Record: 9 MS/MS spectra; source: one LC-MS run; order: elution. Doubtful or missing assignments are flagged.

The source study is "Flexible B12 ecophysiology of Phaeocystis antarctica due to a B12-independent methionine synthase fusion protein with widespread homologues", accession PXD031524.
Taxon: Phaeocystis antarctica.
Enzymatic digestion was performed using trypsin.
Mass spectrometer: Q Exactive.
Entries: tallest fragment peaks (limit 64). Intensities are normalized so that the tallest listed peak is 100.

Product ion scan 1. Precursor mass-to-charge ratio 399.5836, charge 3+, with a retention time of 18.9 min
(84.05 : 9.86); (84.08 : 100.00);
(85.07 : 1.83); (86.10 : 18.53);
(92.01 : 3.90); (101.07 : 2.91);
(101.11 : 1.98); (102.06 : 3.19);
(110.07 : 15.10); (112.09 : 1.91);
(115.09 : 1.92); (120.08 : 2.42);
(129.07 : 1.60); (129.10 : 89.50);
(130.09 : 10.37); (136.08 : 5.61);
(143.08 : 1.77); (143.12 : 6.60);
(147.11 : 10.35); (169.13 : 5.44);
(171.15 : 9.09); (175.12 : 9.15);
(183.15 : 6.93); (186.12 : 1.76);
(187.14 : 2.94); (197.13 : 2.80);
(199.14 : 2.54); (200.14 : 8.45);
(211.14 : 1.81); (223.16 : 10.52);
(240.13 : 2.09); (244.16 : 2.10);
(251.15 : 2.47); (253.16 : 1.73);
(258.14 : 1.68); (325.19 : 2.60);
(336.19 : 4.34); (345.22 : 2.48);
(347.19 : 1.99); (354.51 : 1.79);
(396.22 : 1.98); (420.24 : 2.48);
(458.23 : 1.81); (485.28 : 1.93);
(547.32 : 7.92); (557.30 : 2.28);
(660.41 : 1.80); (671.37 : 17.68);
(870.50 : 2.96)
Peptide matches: {"KVVAKPVQAEK": "probable, 90%"}
PTMs: none
Share of listed intensity explained: 64%
What each peak is:
(84.05 : 9.86) "imm(E-H2O)"; (84.08 : 100.00) "imm(K-NH3)";
(85.07 : 1.83) "n/a"; (86.10 : 18.53) "n/a";
(92.01 : 3.90) "n/a"; (101.07 : 2.91) "imm(Q)";
(101.11 : 1.98) "a1"; (102.06 : 3.19) "imm(E)";
(110.07 : 15.10) "n/a"; (112.09 : 1.91) "n/a";
(115.09 : 1.92) "n/a"; (120.08 : 2.42) "n/a";
(129.07 : 1.60) "n/a"; (129.10 : 89.50) "y1-H2O";
(130.09 : 10.37) "y1-NH3"; (136.08 : 5.61) "n/a";
(143.08 : 1.77) "n/a"; (143.12 : 6.60) "n/a";
(147.11 : 10.35) "y1"; (169.13 : 5.44) "n/a";
(171.15 : 9.09) "n/a"; (175.12 : 9.15) "n/a";
(183.15 : 6.93) "n/a"; (186.12 : 1.76) "n/a";
(187.14 : 2.94) "n/a"; (197.13 : 2.80) "n/a";
(199.14 : 2.54) "n/a"; (200.14 : 8.45) "n/a";
(211.14 : 1.81) "b2-NH3"; (223.16 : 10.52) "n/a";
(240.13 : 2.09) "n/a"; (244.16 : 2.10) "n/a";
(251.15 : 2.47) "n/a"; (253.16 : 1.73) "n/a";
(258.14 : 1.68) "y2-H2O"; (325.19 : 2.60) "n/a";
(336.19 : 4.34) "y6^2"; (345.22 : 2.48) "n/a";
(347.19 : 1.99) "y3"; (354.51 : 1.79) "n/a";
(396.22 : 1.98) "n/a"; (420.24 : 2.48) "n/a";
(458.23 : 1.81) "y4-NH3"; (485.28 : 1.93) "y9^2";
(547.32 : 7.92) "n/a"; (557.30 : 2.28) "y5-NH3";
(660.41 : 1.80) "n/a"; (671.37 : 17.68) "y6";
(870.50 : 2.96) "y8"

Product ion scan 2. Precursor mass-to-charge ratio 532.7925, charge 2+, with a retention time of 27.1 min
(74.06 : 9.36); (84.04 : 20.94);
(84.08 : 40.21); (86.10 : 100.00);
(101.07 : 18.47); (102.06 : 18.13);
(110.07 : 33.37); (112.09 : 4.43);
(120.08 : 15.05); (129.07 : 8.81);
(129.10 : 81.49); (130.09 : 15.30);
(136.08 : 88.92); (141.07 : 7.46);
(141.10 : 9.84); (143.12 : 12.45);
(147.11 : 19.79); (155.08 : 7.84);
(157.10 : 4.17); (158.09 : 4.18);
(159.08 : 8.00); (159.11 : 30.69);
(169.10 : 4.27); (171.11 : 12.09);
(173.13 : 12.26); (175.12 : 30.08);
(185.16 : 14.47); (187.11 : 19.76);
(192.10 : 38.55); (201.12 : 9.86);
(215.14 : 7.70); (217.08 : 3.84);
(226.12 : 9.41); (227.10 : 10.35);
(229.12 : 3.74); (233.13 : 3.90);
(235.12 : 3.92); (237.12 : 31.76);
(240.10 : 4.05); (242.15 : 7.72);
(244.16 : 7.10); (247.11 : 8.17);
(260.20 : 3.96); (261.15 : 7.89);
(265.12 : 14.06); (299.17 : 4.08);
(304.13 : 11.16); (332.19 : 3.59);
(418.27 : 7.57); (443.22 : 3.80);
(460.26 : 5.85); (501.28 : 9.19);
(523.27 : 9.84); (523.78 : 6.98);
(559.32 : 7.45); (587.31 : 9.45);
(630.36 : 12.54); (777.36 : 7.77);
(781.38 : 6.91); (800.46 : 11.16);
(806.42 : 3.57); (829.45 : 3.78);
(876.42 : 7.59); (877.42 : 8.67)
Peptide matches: {"YTGIAVQANK": "confident, 99%"}
PTMs: none
Share of listed intensity explained: 55%
What each peak is:
(74.06 : 9.36) "imm(T)"; (84.04 : 20.94) "imm(Q-NH3)";
(84.08 : 40.21) "imm(K-NH3)"; (86.10 : 100.00) "imm(L/I)";
(101.07 : 18.47) "imm(Q)"; (102.06 : 18.13) "n/a";
(110.07 : 33.37) "n/a"; (112.09 : 4.43) "n/a";
(120.08 : 15.05) "n/a"; (129.07 : 8.81) "n/a";
(129.10 : 81.49) "y1-H2O"; (130.09 : 15.30) "y1-NH3";
(136.08 : 88.92) "imm(Y)"; (141.07 : 7.46) "n/a";
(141.10 : 9.84) "n/a"; (143.12 : 12.45) "n/a";
(147.11 : 19.79) "y1"; (155.08 : 7.84) "n/a";
(157.10 : 4.17) "n/a"; (158.09 : 4.18) "n/a";
(159.08 : 8.00) "n/a"; (159.11 : 30.69) "n/a";
(169.10 : 4.27) "n/a"; (171.11 : 12.09) "n/a";
(173.13 : 12.26) "n/a"; (175.12 : 30.08) "n/a";
(185.16 : 14.47) "n/a"; (187.11 : 19.76) "n/a";
(192.10 : 38.55) "n/a"; (201.12 : 9.86) "n/a";
(215.14 : 7.70) "n/a"; (217.08 : 3.84) "n/a";
(226.12 : 9.41) "n/a"; (227.10 : 10.35) "n/a";
(229.12 : 3.74) "n/a"; (233.13 : 3.90) "n/a";
(235.12 : 3.92) "n/a"; (237.12 : 31.76) "a2";
(240.10 : 4.05) "n/a"; (242.15 : 7.72) "internal GIA";
(244.16 : 7.10) "n/a"; (247.11 : 8.17) "b2-H2O";
(260.20 : 3.96) "n/a"; (261.15 : 7.89) "y2";
(265.12 : 14.06) "b2"; (299.17 : 4.08) "internal AVQ";
(304.13 : 11.16) "b3-H2O"; (332.19 : 3.59) "y3";
(418.27 : 7.57) "n/a"; (443.22 : 3.80) "y4-NH3";
(460.26 : 5.85) "n/a"; (501.28 : 9.19) "n/a";
(523.27 : 9.84) "n/a"; (523.78 : 6.98) "prec-H2O^2";
(559.32 : 7.45) "y5"; (587.31 : 9.45) "b6-H2O";
(630.36 : 12.54) "y6"; (777.36 : 7.77) "n/a";
(781.38 : 6.91) "n/a"; (800.46 : 11.16) "y8";
(806.42 : 3.57) "n/a"; (829.45 : 3.78) "n/a";
(876.42 : 7.59) "n/a"; (877.42 : 8.67) "n/a"

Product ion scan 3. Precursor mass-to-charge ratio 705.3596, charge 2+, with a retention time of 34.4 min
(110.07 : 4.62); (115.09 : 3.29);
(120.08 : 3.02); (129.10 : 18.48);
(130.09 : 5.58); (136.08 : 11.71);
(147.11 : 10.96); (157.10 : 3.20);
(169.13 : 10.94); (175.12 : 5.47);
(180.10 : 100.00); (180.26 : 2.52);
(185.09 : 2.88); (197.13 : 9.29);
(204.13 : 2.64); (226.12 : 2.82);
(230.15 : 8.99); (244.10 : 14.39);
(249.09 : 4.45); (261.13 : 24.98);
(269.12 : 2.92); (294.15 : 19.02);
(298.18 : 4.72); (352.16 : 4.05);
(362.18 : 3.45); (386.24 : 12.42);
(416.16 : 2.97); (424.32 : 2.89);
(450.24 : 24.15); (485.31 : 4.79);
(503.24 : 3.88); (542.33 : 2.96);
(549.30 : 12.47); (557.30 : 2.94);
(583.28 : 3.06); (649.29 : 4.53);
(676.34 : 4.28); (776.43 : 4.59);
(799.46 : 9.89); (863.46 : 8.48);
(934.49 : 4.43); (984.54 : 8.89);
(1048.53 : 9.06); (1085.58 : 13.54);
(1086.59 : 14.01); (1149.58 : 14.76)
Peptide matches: {"LM(+15.99)TGGASGGIVGVM(+15.99)K": "confident, 99%"}
PTMs: oxidation on M2 and oxidation on M14
Share of listed intensity explained: 48%
What each peak is:
(110.07 : 4.62) "n/a"; (115.09 : 3.29) "n/a";
(120.08 : 3.02) "n/a"; (129.10 : 18.48) "y1-H2O";
(130.09 : 5.58) "y1-NH3"; (136.08 : 11.71) "n/a";
(147.11 : 10.96) "y1"; (157.10 : 3.20) "n/a";
(169.13 : 10.94) "n/a"; (175.12 : 5.47) "n/a";
(180.10 : 100.00) "n/a"; (180.26 : 2.52) "n/a";
(185.09 : 2.88) "n/a"; (197.13 : 9.29) "b2-CH4SO";
(204.13 : 2.64) "n/a"; (226.12 : 2.82) "n/a";
(230.15 : 8.99) "y2-CH4SO"; (244.10 : 14.39) "n/a";
(249.09 : 4.45) "n/a"; (261.13 : 24.98) "b2";
(269.12 : 2.92) "n/a"; (294.15 : 19.02) "y2";
(298.18 : 4.72) "b3-CH4SO"; (352.16 : 4.05) "n/a";
(362.18 : 3.45) "b3"; (386.24 : 12.42) "y4-CH4SO";
(416.16 : 2.97) "n/a"; (424.32 : 2.89) "n/a";
(450.24 : 24.15) "y4"; (485.31 : 4.79) "y5-CH4SO";
(503.24 : 3.88) "n/a"; (542.33 : 2.96) "n/a";
(549.30 : 12.47) "y5"; (557.30 : 2.94) "n/a";
(583.28 : 3.06) "n/a"; (649.29 : 4.53) "n/a";
(676.34 : 4.28) "n/a"; (776.43 : 4.59) "y8";
(799.46 : 9.89) "y9-CH4SO"; (863.46 : 8.48) "y9";
(934.49 : 4.43) "y10"; (984.54 : 8.89) "y12-CH4SO";
(1048.53 : 9.06) "y12"; (1085.58 : 13.54) "n/a";
(1086.59 : 14.01) "n/a"; (1149.58 : 14.76) "y13"

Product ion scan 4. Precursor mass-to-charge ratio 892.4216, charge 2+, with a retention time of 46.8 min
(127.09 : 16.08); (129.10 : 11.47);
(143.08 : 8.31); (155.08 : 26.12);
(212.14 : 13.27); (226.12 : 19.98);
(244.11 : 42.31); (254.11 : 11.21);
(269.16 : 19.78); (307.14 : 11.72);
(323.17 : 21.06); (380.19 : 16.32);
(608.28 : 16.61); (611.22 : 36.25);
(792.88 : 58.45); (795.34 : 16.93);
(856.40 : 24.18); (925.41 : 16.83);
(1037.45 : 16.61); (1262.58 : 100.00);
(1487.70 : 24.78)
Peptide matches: {"GWATQNGNVTFSGTSEK": "possible, 60%"}
What each peak is:
(127.09 : 16.08) "n/a"; (129.10 : 11.47) "y1-H2O";
(143.08 : 8.31) "n/a"; (155.08 : 26.12) "n/a";
(212.14 : 13.27) "n/a"; (226.12 : 19.98) "n/a";
(244.11 : 42.31) "b2"; (254.11 : 11.21) "n/a";
(269.16 : 19.78) "n/a"; (307.14 : 11.72) "n/a";
(323.17 : 21.06) "n/a"; (380.19 : 16.32) "n/a";
(608.28 : 16.61) "y6"; (611.22 : 36.25) "n/a";
(792.88 : 58.45) "n/a"; (795.34 : 16.93) "n/a";
(856.40 : 24.18) "y8"; (925.41 : 16.83) "n/a";
(1037.45 : 16.61) "n/a"; (1262.58 : 100.00) "n/a";
(1487.70 : 24.78) "n/a"

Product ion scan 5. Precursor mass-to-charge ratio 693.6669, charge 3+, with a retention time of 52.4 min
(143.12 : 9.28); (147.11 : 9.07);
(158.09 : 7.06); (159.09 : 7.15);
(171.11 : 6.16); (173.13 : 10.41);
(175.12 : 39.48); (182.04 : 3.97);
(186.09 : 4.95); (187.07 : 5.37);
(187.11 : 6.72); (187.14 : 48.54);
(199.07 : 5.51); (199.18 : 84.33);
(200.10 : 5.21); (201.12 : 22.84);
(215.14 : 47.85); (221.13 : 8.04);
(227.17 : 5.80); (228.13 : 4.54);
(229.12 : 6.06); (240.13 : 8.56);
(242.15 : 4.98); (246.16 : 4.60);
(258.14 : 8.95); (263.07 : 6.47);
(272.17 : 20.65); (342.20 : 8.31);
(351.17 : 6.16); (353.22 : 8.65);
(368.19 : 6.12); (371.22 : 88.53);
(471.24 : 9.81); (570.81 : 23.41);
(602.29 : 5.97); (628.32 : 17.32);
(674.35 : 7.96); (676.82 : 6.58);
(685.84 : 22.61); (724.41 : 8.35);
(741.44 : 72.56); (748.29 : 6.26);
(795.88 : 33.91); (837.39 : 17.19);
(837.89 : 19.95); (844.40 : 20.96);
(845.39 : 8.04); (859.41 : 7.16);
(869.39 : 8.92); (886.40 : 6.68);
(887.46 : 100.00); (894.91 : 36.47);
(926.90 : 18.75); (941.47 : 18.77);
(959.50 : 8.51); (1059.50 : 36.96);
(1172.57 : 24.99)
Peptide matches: {"LIDM(+15.99)GYDDVANDPEALRR": "probable, 90%"}
PTMs: oxidation on M4
Share of listed intensity explained: 54%
What each peak is:
(143.12 : 9.28) "internal VA-CO"; (147.11 : 9.07) "n/a";
(158.09 : 7.06) "y1-NH3"; (159.09 : 7.15) "n/a";
(171.11 : 6.16) "internal VA"; (173.13 : 10.41) "n/a";
(175.12 : 39.48) "y1"; (182.04 : 3.97) "n/a";
(186.09 : 4.95) "internal AN"; (187.07 : 5.37) "n/a";
(187.11 : 6.72) "n/a"; (187.14 : 48.54) "n/a";
(199.07 : 5.51) "n/a"; (199.18 : 84.33) "a2";
(200.10 : 5.21) "n/a"; (201.12 : 22.84) "internal ID-CO";
(215.14 : 47.85) "n/a"; (221.13 : 8.04) "n/a";
(227.17 : 5.80) "b2"; (228.13 : 4.54) "n/a";
(229.12 : 6.06) "internal ID"; (240.13 : 8.56) "n/a";
(242.15 : 4.98) "n/a"; (246.16 : 4.60) "n/a";
(258.14 : 8.95) "n/a"; (263.07 : 6.47) "internal DM(+15.99)";
(272.17 : 20.65) "n/a"; (342.20 : 8.31) "b3";
(351.17 : 6.16) "n/a"; (353.22 : 8.65) "n/a";
(368.19 : 6.12) "n/a"; (371.22 : 88.53) "y6^2";
(471.24 : 9.81) "n/a"; (570.81 : 23.41) "y10^2";
(602.29 : 5.97) "n/a"; (628.32 : 17.32) "y11^2";
(674.35 : 7.96) "n/a"; (676.82 : 6.58) "y12-H2O^2";
(685.84 : 22.61) "y12^2"; (724.41 : 8.35) "y6-NH3";
(741.44 : 72.56) "y6"; (748.29 : 6.26) "n/a";
(795.88 : 33.91) "y14^2"; (837.39 : 17.19) "y15-CH4SO^2";
(837.89 : 19.95) "y15-CH4SO^2 isotope"; (844.40 : 20.96) "n/a";
(845.39 : 8.04) "n/a"; (859.41 : 7.16) "n/a";
(869.39 : 8.92) "y15^2"; (886.40 : 6.68) "n/a";
(887.46 : 100.00) "n/a"; (894.91 : 36.47) "y16-CH4SO^2";
(926.90 : 18.75) "y16^2"; (941.47 : 18.77) "n/a";
(959.50 : 8.51) "n/a"; (1059.50 : 36.96) "n/a";
(1172.57 : 24.99) "n/a"

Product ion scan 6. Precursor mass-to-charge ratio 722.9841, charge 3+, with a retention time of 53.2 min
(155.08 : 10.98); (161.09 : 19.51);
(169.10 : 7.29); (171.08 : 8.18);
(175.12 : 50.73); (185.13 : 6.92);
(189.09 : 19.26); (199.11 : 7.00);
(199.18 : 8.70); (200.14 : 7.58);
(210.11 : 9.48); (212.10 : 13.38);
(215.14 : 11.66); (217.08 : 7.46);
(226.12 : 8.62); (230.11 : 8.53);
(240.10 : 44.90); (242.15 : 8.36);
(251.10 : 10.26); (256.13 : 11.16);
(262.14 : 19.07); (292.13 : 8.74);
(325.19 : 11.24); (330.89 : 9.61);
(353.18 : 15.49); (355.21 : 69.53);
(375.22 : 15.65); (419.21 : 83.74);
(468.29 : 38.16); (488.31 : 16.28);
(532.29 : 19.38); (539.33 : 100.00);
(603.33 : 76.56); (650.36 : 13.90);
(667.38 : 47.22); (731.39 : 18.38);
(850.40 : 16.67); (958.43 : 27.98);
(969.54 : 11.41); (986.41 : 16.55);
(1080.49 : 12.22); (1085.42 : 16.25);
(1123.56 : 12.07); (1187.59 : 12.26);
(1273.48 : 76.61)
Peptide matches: {"TSTDDRYFGDDYQALPM(+15.99)R": "probable, 90%"}
PTMs: oxidation on M17
Share of listed intensity explained: 64%
What each peak is:
(155.08 : 10.98) "n/a"; (161.09 : 19.51) "a2";
(169.10 : 7.29) "n/a"; (171.08 : 8.18) "b2-H2O";
(175.12 : 50.73) "y1"; (185.13 : 6.92) "n/a";
(189.09 : 19.26) "b2"; (199.11 : 7.00) "n/a";
(199.18 : 8.70) "n/a"; (200.14 : 7.58) "n/a";
(210.11 : 9.48) "y3^2"; (212.10 : 13.38) "n/a";
(215.14 : 11.66) "n/a"; (217.08 : 7.46) "n/a";
(226.12 : 8.62) "n/a"; (230.11 : 8.53) "n/a";
(240.10 : 44.90) "n/a"; (242.15 : 8.36) "n/a";
(251.10 : 10.26) "n/a"; (256.13 : 11.16) "n/a";
(262.14 : 19.07) "a3"; (292.13 : 8.74) "n/a";
(325.19 : 11.24) "n/a"; (330.89 : 9.61) "n/a";
(353.18 : 15.49) "n/a"; (355.21 : 69.53) "y3-CH4SO";
(375.22 : 15.65) "n/a"; (419.21 : 83.74) "y3";
(468.29 : 38.16) "y4-CH4SO"; (488.31 : 16.28) "n/a";
(532.29 : 19.38) "y4"; (539.33 : 100.00) "y5-CH4SO";
(603.33 : 76.56) "y5"; (650.36 : 13.90) "n/a";
(667.38 : 47.22) "y6-CH4SO"; (731.39 : 18.38) "y6";
(850.40 : 16.67) "n/a"; (958.43 : 27.98) "n/a";
(969.54 : 11.41) "n/a"; (986.41 : 16.55) "b8";
(1080.49 : 12.22) "n/a"; (1085.42 : 16.25) "n/a";
(1123.56 : 12.07) "n/a"; (1187.59 : 12.26) "n/a";
(1273.48 : 76.61) "b11"

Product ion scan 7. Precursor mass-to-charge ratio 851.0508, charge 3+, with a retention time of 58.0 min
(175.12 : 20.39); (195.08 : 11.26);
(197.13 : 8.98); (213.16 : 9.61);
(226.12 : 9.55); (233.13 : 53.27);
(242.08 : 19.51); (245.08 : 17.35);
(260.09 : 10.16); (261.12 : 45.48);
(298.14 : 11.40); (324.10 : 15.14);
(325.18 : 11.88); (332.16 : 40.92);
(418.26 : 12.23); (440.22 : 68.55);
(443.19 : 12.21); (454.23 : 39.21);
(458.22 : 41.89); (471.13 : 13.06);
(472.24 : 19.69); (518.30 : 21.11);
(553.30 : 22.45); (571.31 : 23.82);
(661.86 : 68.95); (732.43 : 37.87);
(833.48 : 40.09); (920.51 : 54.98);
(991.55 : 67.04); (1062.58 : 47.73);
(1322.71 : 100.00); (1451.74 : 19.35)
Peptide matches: {"GSDEQM(+15.99)C(+57.02)YLEPYAASTTLTNKR": "probable, 90%"}
PTMs: oxidation on M6 and carbamidomethylation on C7
Share of listed intensity explained: 70%
What each peak is:
(175.12 : 20.39) "y1"; (195.08 : 11.26) "n/a";
(197.13 : 8.98) "n/a"; (213.16 : 9.61) "n/a";
(226.12 : 9.55) "n/a"; (233.13 : 53.27) "internal PY-CO";
(242.08 : 19.51) "b3-H2O"; (245.08 : 17.35) "internal DE";
(260.09 : 10.16) "b3"; (261.12 : 45.48) "internal PY";
(298.14 : 11.40) "n/a"; (324.10 : 15.14) "internal C(+57.02)Y";
(325.18 : 11.88) "n/a"; (332.16 : 40.92) "internal PYA";
(418.26 : 12.23) "n/a"; (440.22 : 68.55) "n/a";
(443.19 : 12.21) "n/a"; (454.23 : 39.21) "n/a";
(458.22 : 41.89) "n/a"; (471.13 : 13.06) "internal M(+15.99)C(+57.02)Y";
(472.24 : 19.69) "n/a"; (518.30 : 21.11) "y4";
(553.30 : 22.45) "n/a"; (571.31 : 23.82) "n/a";
(661.86 : 68.95) "y12^2"; (732.43 : 37.87) "y6";
(833.48 : 40.09) "y7"; (920.51 : 54.98) "y8";
(991.55 : 67.04) "y9"; (1062.58 : 47.73) "y10";
(1322.71 : 100.00) "y12"; (1451.74 : 19.35) "y13"

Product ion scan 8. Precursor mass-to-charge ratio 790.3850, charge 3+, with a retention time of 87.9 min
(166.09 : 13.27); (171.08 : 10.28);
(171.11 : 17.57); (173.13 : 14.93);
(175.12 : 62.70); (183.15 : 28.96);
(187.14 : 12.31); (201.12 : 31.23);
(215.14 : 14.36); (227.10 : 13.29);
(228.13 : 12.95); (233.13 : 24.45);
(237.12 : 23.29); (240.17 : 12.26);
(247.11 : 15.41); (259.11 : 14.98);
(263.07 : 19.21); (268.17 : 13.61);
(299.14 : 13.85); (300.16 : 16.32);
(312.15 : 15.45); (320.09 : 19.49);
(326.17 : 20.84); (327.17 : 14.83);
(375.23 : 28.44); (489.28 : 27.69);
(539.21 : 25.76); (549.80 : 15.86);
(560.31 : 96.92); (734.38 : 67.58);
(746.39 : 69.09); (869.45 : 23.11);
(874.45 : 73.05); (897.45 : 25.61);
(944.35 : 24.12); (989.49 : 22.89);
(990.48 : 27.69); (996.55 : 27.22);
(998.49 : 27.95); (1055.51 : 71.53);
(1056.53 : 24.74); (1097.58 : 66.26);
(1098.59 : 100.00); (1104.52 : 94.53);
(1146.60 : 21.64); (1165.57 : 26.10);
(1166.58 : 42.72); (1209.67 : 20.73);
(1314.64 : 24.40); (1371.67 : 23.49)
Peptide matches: {"YRVDSLYTGPLDDQWANSIR": "confident, 99%"}
PTMs: none
Share of listed intensity explained: 53%
What each peak is:
(166.09 : 13.27) "n/a"; (171.08 : 10.28) "n/a";
(171.11 : 17.57) "n/a"; (173.13 : 14.93) "internal SL-CO";
(175.12 : 62.70) "y1"; (183.15 : 28.96) "n/a";
(187.14 : 12.31) "n/a"; (201.12 : 31.23) "internal SL";
(215.14 : 14.36) "n/a"; (227.10 : 13.29) "n/a";
(228.13 : 12.95) "n/a"; (233.13 : 24.45) "n/a";
(237.12 : 23.29) "n/a"; (240.17 : 12.26) "n/a";
(247.11 : 15.41) "n/a"; (259.11 : 14.98) "n/a";
(263.07 : 19.21) "n/a"; (268.17 : 13.61) "internal GPL";
(299.14 : 13.85) "n/a"; (300.16 : 16.32) "n/a";
(312.15 : 15.45) "n/a"; (320.09 : 19.49) "n/a";
(326.17 : 20.84) "internal PLD"; (327.17 : 14.83) "n/a";
(375.23 : 28.44) "y3"; (489.28 : 27.69) "y4";
(539.21 : 25.76) "n/a"; (549.80 : 15.86) "n/a";
(560.31 : 96.92) "y5"; (734.38 : 67.58) "b6";
(746.39 : 69.09) "y6"; (869.45 : 23.11) "a7";
(874.45 : 73.05) "y7"; (897.45 : 25.61) "b7";
(944.35 : 24.12) "n/a"; (989.49 : 22.89) "y8";
(990.48 : 27.69) "n/a"; (996.55 : 27.22) "n/a";
(998.49 : 27.95) "b8"; (1055.51 : 71.53) "b9";
(1056.53 : 24.74) "n/a"; (1097.58 : 66.26) "n/a";
(1098.59 : 100.00) "n/a"; (1104.52 : 94.53) "y9";
(1146.60 : 21.64) "n/a"; (1165.57 : 26.10) "n/a";
(1166.58 : 42.72) "n/a"; (1209.67 : 20.73) "n/a";
(1314.64 : 24.40) "y11"; (1371.67 : 23.49) "y12"

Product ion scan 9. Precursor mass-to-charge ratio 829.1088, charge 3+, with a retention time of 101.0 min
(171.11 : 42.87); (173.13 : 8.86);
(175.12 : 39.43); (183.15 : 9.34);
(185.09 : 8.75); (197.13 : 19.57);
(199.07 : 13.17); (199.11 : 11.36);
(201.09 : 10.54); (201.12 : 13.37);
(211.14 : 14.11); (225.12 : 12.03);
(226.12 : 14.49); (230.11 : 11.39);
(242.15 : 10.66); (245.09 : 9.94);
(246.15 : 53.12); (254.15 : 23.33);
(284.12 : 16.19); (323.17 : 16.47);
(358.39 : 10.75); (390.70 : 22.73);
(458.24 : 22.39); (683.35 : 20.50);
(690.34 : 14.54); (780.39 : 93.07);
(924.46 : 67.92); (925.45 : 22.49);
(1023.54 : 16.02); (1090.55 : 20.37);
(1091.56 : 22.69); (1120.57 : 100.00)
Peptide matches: {"GLGTLPDAISAALGQPVGSPPQPDAR": "probable, 90%"}
PTMs: none
Share of listed intensity explained: 81%
What each peak is:
(171.11 : 42.87) "b2"; (173.13 : 8.86) "internal IS-CO";
(175.12 : 39.43) "y1"; (183.15 : 9.34) "internal LP-CO";
(185.09 : 8.75) "internal SP"; (197.13 : 19.57) "internal PV";
(199.07 : 13.17) "n/a"; (199.11 : 11.36) "n/a";
(201.09 : 10.54) "n/a"; (201.12 : 13.37) "internal IS";
(211.14 : 14.11) "internal LP"; (225.12 : 12.03) "n/a";
(226.12 : 14.49) "internal QP"; (230.11 : 11.39) "internal SAA";
(242.15 : 10.66) "internal ALG"; (245.09 : 9.94) "n/a";
(246.15 : 53.12) "y2"; (254.15 : 23.33) "internal PVG";
(284.12 : 16.19) "internal PDA"; (323.17 : 16.47) "internal PPQ";
(358.39 : 10.75) "n/a"; (390.70 : 22.73) "y7^2";
(458.24 : 22.39) "y4"; (683.35 : 20.50) "y6";
(690.34 : 14.54) "n/a"; (780.39 : 93.07) "y7";
(924.46 : 67.92) "y9"; (925.45 : 22.49) "n/a";
(1023.54 : 16.02) "y10"; (1090.55 : 20.37) "n/a";
(1091.56 : 22.69) "n/a"; (1120.57 : 100.00) "y11"